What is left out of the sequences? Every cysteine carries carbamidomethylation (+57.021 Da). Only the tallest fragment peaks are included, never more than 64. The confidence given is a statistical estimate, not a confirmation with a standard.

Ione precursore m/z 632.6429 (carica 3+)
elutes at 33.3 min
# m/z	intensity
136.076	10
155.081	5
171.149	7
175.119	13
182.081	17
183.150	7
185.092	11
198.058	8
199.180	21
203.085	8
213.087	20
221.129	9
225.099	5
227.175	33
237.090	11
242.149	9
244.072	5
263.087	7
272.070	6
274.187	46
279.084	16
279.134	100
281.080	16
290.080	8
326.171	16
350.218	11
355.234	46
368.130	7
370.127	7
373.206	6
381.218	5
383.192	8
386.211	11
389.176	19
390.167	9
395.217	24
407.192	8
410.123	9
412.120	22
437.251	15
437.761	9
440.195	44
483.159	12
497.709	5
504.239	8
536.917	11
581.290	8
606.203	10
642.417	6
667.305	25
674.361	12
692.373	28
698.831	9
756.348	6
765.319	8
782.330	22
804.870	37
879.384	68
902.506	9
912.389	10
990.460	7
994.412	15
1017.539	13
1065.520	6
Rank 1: LVHSPTGPIDPDYDDVR (prob. 0.99)
Monoisotopic mass: 1894.9061 Da
Error: +0.4 ppm
Intensity explained: 42%
Bonds covered: 11 of 16
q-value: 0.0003
Observed mass: 1894.907 Da
Residues whose order the peaks leave open: L1-H3, P5-G7
Interpreted peaks:
ion	m/z
y1	175.119
y2	274.187
y4	504.239
y5	667.305
y6	782.330
y7	879.384
y7++	440.195
y8	994.412
y8++	497.709
b3	350.218
b4	437.251
b7	692.373
b8++	395.217
b9	902.506
b10	1017.539
b7-H2O	674.361
b8-H2O++	386.211
PID internal	326.171
GPID internal	383.192
PTGPID internal	581.290
PDYDD internal	606.203
immonium Y	136.076

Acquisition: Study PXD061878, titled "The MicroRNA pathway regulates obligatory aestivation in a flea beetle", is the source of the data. Species: Psylliodes chrysocephalus. Sample details: material: whole body, adult females (pool of 4). Protein digestion was performed with trypsin. Run on Q Exactive, fragmented with HCD.